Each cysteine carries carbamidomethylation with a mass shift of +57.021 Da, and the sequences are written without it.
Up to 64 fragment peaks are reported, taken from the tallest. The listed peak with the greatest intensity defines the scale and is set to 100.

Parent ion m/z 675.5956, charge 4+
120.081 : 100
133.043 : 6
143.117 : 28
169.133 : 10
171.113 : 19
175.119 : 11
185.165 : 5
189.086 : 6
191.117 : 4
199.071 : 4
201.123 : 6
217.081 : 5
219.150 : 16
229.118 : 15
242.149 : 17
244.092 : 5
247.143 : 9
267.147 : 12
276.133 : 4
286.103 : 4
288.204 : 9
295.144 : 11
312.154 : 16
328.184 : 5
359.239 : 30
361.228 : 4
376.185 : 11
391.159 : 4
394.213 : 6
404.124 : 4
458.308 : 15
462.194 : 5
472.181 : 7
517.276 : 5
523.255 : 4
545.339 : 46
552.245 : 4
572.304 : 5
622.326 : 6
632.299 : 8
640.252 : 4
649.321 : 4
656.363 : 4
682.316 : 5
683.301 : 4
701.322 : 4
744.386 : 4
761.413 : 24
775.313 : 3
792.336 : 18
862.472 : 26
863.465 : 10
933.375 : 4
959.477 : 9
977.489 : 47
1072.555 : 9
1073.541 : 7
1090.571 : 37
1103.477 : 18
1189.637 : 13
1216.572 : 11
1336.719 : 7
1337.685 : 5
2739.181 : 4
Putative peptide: AVAFQDCPVDLFFVLDTSESVALR
Posterior probability: 90%
Modified residues: only the fixed ones; Molecular formula: C122H187N29O38S; Calculated monoisotopic mass: 2698.3313 Da; Error: +8.2 ppm; Matched intensity: 85%; Bond coverage: 17 of 23; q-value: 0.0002; Source protein: Collagen alpha-1(VI) chain (COL6A1, P12109); Location: 28-51; Organism: Homo sapiens
Peak labels:
175.12: y1
288.20: y2
359.24: y3
458.31: y4
545.34: y5
761.41: y7
977.49: y9
1090.57: y10
1189.64: y11
1336.72: y12
171.11: b2
242.15: b3
517.28: b5
632.30: b6
792.34: b7
1103.48: b10
1216.57: b11
656.36: y6-H2O
744.39: y7-NH3
959.48: y9-H2O
1072.56: y10-H2O
1073.54: y10-NH3
775.31: b7-NH3
143.12: a2
189.09: internal TS
199.07: internal DT-H2O
201.12: internal DL-CO
217.08: internal DT
219.15: internal FV-CO
229.12: internal DL
244.09: internal QD
247.14: internal FV
267.15: internal FF-CO
276.13: internal FQ
295.14: internal FF
312.15: internal PVD
328.18: internal VDL
376.19: internal DLF
391.16: internal FQD
394.21: internal FFV
404.12: internal QDC
462.19: internal AFQD
523.26: internal DLFF
572.30: internal PVDLF
120.08: imm. F
133.04: imm. C(cam)

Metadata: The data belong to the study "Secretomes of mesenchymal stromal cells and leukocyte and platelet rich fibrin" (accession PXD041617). The sample was prepared from Homo sapiens. Recorded for this sample: material: L-PRF conditioned medium; extract: conditioned medium, 3 kDa ultrafiltration. Proteins were subjected to digestion with trypsin. MS2 spectra: HCD, acquired on LTQ Orbitrap Elite.